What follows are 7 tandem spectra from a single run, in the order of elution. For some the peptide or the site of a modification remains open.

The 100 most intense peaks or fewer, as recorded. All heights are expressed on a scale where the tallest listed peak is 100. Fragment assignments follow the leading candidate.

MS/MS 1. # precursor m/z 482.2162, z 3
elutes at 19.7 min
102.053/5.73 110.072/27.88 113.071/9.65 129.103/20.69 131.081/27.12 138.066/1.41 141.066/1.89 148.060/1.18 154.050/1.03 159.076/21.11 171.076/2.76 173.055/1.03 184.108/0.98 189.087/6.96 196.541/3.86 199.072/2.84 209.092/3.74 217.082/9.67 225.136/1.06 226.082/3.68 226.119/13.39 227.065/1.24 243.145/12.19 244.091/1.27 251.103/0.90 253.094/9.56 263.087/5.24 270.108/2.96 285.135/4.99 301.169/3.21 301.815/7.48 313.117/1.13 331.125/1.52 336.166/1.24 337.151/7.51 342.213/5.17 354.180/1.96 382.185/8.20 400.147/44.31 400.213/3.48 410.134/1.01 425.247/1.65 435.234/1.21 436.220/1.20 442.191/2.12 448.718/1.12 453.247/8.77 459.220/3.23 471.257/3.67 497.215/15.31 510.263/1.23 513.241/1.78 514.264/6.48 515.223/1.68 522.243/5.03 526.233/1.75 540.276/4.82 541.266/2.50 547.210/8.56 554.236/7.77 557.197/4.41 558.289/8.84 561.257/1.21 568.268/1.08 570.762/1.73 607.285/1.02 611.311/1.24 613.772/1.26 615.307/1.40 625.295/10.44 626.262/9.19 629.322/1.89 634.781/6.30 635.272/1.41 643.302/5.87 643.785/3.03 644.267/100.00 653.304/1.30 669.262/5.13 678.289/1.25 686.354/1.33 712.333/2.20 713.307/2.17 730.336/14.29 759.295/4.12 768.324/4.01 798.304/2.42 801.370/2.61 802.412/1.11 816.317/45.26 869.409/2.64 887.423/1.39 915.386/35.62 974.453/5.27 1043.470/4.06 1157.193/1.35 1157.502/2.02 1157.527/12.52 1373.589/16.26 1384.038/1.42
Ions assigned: 644.27 = y5 | 816.32 = y7 | 400.15 = y3 | 915.39 = y8 | 110.07 = H immonium | 131.08 = a2 | 159.08 = b2 | 1373.59 = y12 | 497.22 = int DPFH | 1157.53 = y10 | 243.15 = int NK | 217.08 = int SE | 253.09 = int HD | 626.26 = y5-H2O | 547.21 = y4 | 382.19 = int PFH | 189.09 = int SE-CO | 634.78 = y11-H2O++ | 263.09 = y2 | 342.21 = int NKV | 522.24 = y9++ | 285.14 = int FH | 759.30 = y6 | 1043.47 = y9 | 226.08 = int EN-H2O | 471.26 = int ENKV | 459.22 = int SENK | 643.79 = y11++ | 270.11 = b3-H2O | 199.07 = int SE-H2O | 801.37 = b8 | 798.30 = y7-H2O | 629.32 = b6 | 141.07 = b2-H2O | 513.24 = y9-H2O++ | 331.13 = int SEN | 635.27 = y11-NH3++ | 686.35 = b7 | 244.09 = int EN | 678.29 = y12-H2O++ | 611.31 = b6-H2O | 148.06 = y1 | 173.06 = int GD
Proposed sequence: ASENKVGDPFHDE [0.99]
Share of listed intensity explained: 69%
Bonds covered: 12 of 12
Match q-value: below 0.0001
Protein match: Aldehyde dehydrogenase (SMACR_08869, A0A8S8ZEQ2)
Specificity: one end was not made by the enzyme

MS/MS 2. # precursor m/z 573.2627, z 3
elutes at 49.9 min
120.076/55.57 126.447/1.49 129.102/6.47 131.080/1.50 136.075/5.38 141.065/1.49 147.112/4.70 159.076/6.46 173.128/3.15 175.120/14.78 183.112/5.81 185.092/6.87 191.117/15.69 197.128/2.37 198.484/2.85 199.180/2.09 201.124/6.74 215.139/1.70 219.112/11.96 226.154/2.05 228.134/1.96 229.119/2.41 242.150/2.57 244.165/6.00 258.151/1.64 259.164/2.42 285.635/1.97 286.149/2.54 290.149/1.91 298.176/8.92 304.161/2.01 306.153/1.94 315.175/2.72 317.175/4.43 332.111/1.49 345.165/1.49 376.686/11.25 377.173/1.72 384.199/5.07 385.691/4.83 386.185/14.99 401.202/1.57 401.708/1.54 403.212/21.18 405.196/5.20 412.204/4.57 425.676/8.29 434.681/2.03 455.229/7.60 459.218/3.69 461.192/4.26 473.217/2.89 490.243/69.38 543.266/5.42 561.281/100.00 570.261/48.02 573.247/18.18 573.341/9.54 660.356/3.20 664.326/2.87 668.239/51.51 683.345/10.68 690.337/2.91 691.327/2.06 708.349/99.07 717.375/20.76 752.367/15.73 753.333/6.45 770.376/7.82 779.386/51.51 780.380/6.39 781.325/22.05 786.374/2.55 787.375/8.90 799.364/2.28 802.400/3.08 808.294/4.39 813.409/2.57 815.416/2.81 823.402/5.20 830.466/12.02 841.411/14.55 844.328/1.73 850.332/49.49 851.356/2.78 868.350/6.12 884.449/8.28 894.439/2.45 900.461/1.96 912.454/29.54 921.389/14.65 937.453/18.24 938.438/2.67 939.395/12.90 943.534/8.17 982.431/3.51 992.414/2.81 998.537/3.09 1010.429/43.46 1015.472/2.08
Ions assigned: 561.28 = y5 | 708.35 = y6 | 490.24 = y4 | 668.24 = b6 | 779.39 = y7 | 570.26 = b6-H3PO4 | 1010.43 = b10 | 912.45 = b10-H3PO4 | 781.33 = b7 | 403.21 = y3 | 937.45 = y9 | 191.12 = int AF-CO | 386.19 = y3-NH3 | 175.12 = y1 | 921.39 = b9-H2O | 841.41 = b9-H3PO4 | 939.40 = b9 | 219.11 = int AF | 683.35 = b7-H3PO4 | 425.68 = b8-H2O++ | 770.38 = b8-H3PO4 | 185.09 = int SP | 201.12 = int IS | 159.08 = int TG | 753.33 = a7 | 868.35 = b8 | 183.11 = int IS-H2O | 543.27 = y5-H2O | 384.20 = b4-H3PO4 | 385.69 = b8-H3PO4++ | 461.19 = b9-H2O++ | 982.43 = a10 | 173.13 = int IS-CO | 690.34 = y6-H2O | 473.22 = y4-NH3 | 992.41 = b10-H2O | 315.18 = b3 | 229.12 = int DI | 691.33 = y6-NH3 | 434.68 = b8++ | 285.64 = b6-H3PO4++ | 290.15 = int AAF | 131.08 = int TG-CO | 141.07 = int TG-H2O
Proposed sequence: RTGS(ph)ADISAAFASPMR [0.95]
Share of listed intensity explained: 68%
Bonds covered: 10 of 15
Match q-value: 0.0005
Protein match: EDE1 protein (SMACR_08160, A0A8S8ZCT8)

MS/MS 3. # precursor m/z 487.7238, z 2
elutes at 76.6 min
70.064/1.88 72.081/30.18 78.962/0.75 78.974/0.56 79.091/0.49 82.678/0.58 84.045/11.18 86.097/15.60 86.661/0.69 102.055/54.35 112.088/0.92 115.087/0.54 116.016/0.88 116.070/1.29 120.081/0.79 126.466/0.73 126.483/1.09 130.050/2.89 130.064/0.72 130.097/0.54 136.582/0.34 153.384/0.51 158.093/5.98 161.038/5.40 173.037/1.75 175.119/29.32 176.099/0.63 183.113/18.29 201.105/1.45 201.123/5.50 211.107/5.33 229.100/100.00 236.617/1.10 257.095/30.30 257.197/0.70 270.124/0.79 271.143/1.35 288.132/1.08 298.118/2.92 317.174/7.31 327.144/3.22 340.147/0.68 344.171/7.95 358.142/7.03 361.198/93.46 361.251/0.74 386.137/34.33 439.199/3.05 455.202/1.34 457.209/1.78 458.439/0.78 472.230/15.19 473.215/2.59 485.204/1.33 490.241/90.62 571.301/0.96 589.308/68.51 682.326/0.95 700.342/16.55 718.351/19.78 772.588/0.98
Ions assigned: 229.10 = a2 | 361.20 = y2 | 490.24 = y3 | 589.31 = y4 | 102.06 = E immonium | 386.14 = b3 | 257.10 = b2 | 72.08 = V immonium | 175.12 = y1 | 718.35 = y5 | 700.34 = y5-H2O | 86.10 = L/I immonium | 472.23 = y3-H2O | 84.05 = E-H2O immonium | 344.17 = y2-NH3 | 358.14 = a3 | 158.09 = y1-NH3 | 473.22 = y3-NH3 | 457.21 = a4 | 485.20 = b4 | 571.30 = y4-H2O | 112.09 = R-NH3 immonium | 116.02 = a1
Proposed sequence: C(pyrocam)LEVEWR [0.75]; or something unlisted [0.25]

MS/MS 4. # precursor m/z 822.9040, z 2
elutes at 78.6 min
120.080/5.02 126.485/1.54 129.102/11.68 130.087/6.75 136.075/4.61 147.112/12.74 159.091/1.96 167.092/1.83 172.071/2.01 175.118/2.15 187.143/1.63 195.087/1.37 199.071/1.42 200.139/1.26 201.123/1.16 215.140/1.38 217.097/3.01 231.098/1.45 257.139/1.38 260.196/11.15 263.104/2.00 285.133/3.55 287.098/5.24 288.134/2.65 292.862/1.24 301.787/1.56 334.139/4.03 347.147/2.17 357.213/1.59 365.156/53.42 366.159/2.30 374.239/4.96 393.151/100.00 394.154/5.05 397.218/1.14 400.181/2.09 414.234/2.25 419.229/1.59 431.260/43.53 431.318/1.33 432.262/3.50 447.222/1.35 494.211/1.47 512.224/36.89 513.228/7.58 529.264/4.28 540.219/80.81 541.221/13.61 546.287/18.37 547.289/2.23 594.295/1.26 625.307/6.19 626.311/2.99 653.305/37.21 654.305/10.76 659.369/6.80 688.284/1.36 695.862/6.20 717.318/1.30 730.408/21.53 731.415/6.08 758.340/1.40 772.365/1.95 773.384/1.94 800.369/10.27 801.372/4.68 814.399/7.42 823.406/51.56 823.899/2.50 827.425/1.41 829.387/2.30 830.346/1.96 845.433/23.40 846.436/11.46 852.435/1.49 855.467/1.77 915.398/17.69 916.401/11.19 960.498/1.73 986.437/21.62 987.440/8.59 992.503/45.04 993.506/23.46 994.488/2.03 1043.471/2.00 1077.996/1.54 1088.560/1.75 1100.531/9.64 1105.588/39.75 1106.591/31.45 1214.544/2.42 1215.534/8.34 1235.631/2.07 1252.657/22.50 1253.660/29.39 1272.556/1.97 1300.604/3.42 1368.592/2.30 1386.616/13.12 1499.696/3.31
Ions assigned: 393.15 = b4 | 540.22 = b5 | 365.16 = a4 | 992.50 = y9 | 431.26 = y4 | 1105.59 = y10 | 653.31 = b6 | 512.22 = a5 | 1106.59 = y10 iso1 | 1253.66 = y11 iso1 | 993.51 = y9 iso1 | 845.43 = y8 | 1252.66 = y11 | 986.44 = b9 | 730.41 = y7 | 546.29 = y5 | 915.40 = b8 | 541.22 = b5 iso1 | 147.11 = y1 | 129.10 = y1-H2O | 846.44 = y8 iso1 | 916.40 = b8 iso1 | 260.20 = y2 | 654.31 = b6 iso1 | 800.37 = b7 | 987.44 = b9 iso1 | 513.23 = a5 iso1 | 659.37 = y6 | 130.09 = y1-NH3 | 625.31 = a6 | 731.42 = y7 iso1 | 287.10 = int DGN | 394.15 = b4 iso1 | 120.08 = F immonium | 374.24 = y3 | 801.37 = b7 iso1 | 529.26 = y5-NH3 | 334.14 = int FDA | 285.13 = int HF | 432.26 = y4 iso1 | 626.31 = a6 iso1 | 1214.54 = b11 | 1368.59 = b13-NH3 | 366.16 = a4 iso1 | 414.23 = y4-NH3 | 547.29 = y5 iso1 | 400.18 = int IDGN | 1235.63 = y11-NH3 | 172.07 = int GN | 263.10 = int FD | 167.09 = int GH-CO | 1088.56 = y10-NH3 | 357.21 = y3-NH3 | 199.07 = b2 | 827.43 = y8-H2O | 257.14 = int HF-CO | 195.09 = int GH | 447.22 = int LFDA
Proposed sequence: TN(-nh3)GHFLFDAIDGNLK [0.75]; or something unlisted [0.25]

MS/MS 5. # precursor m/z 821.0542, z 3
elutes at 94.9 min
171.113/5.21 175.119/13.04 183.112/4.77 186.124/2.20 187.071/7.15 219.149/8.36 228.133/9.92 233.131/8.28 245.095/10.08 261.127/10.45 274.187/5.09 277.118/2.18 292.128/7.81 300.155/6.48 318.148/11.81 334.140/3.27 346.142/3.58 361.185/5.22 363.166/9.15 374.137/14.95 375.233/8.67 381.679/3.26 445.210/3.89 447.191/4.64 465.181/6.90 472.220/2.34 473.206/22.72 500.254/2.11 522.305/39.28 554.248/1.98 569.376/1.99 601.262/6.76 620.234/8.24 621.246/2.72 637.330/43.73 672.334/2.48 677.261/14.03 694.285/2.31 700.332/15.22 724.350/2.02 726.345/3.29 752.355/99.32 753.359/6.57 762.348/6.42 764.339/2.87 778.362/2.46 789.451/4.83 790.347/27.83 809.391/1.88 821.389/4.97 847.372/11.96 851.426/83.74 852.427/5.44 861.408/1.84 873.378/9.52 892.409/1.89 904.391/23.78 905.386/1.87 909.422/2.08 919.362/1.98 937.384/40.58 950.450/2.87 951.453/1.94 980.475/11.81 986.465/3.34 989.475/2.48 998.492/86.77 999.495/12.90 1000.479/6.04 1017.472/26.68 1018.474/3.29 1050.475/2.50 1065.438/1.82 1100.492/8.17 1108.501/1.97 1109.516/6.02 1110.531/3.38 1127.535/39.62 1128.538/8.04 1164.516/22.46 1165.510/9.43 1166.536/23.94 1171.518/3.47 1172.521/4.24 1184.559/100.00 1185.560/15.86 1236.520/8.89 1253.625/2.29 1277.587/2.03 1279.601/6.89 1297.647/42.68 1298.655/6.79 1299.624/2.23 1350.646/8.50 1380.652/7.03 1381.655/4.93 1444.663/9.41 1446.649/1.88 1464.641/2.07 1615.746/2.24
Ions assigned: 1184.56 = y10 | 752.36 = y6 | 998.49 = y8 | 851.43 = y7 | 637.33 = y5 | 1297.65 = y11 | 1127.54 = y9 | 522.31 = y4 | 1017.47 = b10 | 1166.54 = y10-H2O | 904.39 = b9 | 1164.52 = b11 | 1185.56 = y10 iso1 | 677.26 = int PMEVM(diox)G | 175.12 = y1 | 999.50 = y8 iso1 | 847.37 = b8 | 318.15 = int GLM(ox) | 980.48 = y8-H2O | 261.13 = int LM(ox) | 228.13 = b3 | 1165.51 = b11 iso1 | 1444.66 = y12 | 375.23 = y3 | 233.13 = int LM(ox)-CO | 1128.54 = y9 iso1 | 187.07 = int GE | 1298.66 = y11 iso1 | 753.36 = y6 iso1 | 300.16 = int LGE | 1109.52 = y9-H2O | 852.43 = y7 iso1 | 171.11 = int GL | 274.19 = y2 | 447.19 = int M(ox)LGE | 1018.47 = b10 iso1 | 334.14 = int M(diox)GL | 989.48 = a10 | 778.36 = y20+++ | 277.12 = int EF | 1277.59 = b12 | 1108.50 = y19-H2O++ | 905.39 = b9 iso1
Proposed sequence: AGVPMEVM(diox)GLM(ox)LGEFVDDFTVR [0.50]; or AGVPM(diox)EVMGLM(ox)LGEFVDDFTVR [0.35]; or something unlisted [0.15]
Too few site-determining ions to place the modification firmly.
Protein match: MPN domain-containing protein (SMACR_01502, A0A8S8ZL55)

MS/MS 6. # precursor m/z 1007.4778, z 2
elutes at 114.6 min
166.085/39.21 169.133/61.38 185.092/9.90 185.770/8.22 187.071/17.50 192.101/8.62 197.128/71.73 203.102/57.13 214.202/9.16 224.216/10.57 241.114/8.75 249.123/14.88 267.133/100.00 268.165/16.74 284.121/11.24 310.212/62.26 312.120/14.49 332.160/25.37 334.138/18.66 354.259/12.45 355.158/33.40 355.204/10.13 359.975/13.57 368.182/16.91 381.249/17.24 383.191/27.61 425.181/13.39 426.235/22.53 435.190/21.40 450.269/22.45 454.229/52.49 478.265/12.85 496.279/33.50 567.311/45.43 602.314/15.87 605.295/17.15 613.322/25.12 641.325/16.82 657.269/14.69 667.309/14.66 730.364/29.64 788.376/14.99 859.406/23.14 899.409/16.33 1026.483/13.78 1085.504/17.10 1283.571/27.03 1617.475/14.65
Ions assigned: 267.13 = y2 | 310.21 = int PVL | 454.23 = b5 | 567.31 = b6 | 166.09 = y1 | 355.16 = b4 | 730.36 = b7 | 383.19 = int DAPV | 1283.57 = b12 | 859.41 = b8 | 426.24 = a5 | 334.14 = int EFG | 187.07 = b2 | 381.25 = int APVL | 368.18 = y3 | 268.17 = int APV | 602.31 = int PVLYE | 788.38 = y7 | 249.12 = y2-H2O | 425.18 = int FGYG | 284.12 = int DAP
Proposed sequence: ADAPVLYEFGYGLSYTTF [0.98]
Share of listed intensity explained: 52%
Bonds covered: 11 of 17
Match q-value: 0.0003
Protein match: Beta-glucosidase cel3A (SMACR_04515, A0A8S8ZR20)
Specificity: one end was not made by the enzyme

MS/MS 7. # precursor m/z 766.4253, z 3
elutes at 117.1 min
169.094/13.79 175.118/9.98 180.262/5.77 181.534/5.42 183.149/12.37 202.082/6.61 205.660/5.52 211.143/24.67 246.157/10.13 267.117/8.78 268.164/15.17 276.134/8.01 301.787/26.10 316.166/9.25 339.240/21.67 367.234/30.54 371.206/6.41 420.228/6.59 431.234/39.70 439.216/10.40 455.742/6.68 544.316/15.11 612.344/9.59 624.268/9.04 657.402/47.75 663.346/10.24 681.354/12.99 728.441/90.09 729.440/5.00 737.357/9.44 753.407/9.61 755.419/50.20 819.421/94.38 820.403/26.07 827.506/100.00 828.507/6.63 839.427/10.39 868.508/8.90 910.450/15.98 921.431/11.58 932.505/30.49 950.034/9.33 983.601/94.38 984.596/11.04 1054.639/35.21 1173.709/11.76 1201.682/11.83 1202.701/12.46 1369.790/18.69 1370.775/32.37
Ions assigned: 827.51 = y8 | 983.60 = y10 | 728.44 = y7 | 755.42 = y16-H2O++ | 657.40 = y6 | 431.23 = y4 | 1054.64 = y11 | 367.23 = b4 | 211.14 = b2 | 339.24 = a4 | 1369.79 = y14 | 910.45 = b11-H2O | 268.16 = b3 | 544.32 = y5 | 681.35 = b8-H2O | 183.15 = a2 | 1201.68 = y12 | 839.43 = b10-H2O | 246.16 = y2 | 175.12 = y1 | 612.34 = b7 | 316.17 = int PAF | 276.13 = int FAG | 828.51 = y8 iso1 | 729.44 = y7 iso1
Proposed sequence: (+26)-LAGVSGTSASAPAFAGVVALLNAAR [0.80]; or something unlisted [0.20]

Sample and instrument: The sample was prepared from Sordaria macrospora. Sample details: strain: R19027 (wild type); genotype: wild type; genome: PRJNA391581; material: mycelium; time: 7 days; medium: BMM liquid medium; method: trypsin digestion, pH 8. Protein cleavage by trypsin.